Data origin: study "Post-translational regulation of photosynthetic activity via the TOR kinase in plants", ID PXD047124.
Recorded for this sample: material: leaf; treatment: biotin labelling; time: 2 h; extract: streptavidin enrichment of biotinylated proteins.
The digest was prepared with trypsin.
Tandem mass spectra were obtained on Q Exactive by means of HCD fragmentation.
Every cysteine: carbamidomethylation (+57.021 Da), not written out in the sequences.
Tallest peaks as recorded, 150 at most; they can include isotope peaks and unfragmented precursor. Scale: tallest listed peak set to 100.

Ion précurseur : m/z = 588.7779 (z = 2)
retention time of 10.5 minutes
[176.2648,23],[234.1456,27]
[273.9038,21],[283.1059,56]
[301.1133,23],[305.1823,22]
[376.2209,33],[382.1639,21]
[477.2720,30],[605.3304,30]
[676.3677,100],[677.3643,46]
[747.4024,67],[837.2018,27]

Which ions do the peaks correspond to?
234.1456 y2 +SK, 305.1823 y3 +A, 376.2209 y4 +A, 477.2720 y5 +T, 605.3304 y6 +Q, 676.3677 y7 +A, 747.4024 y8 +A, 301.1133 b3 +EGN, 283.1059 b3-18

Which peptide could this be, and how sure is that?
EGNEAAQTAASK, probability 99%

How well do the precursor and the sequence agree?
The m/z calculates to 588.7782, so the error is -0.5 ppm.

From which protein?
Oxalate--CoA ligase (LOC104248506, A0A1U7YM71, Nicotiana sylvestris), residues 111 to 122; the same sequence is also encoded elsewhere (other genes: 1).

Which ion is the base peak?
Peak m/z 676.3677 -> y7: the last 7 residues (AQTAASK), charge 1+.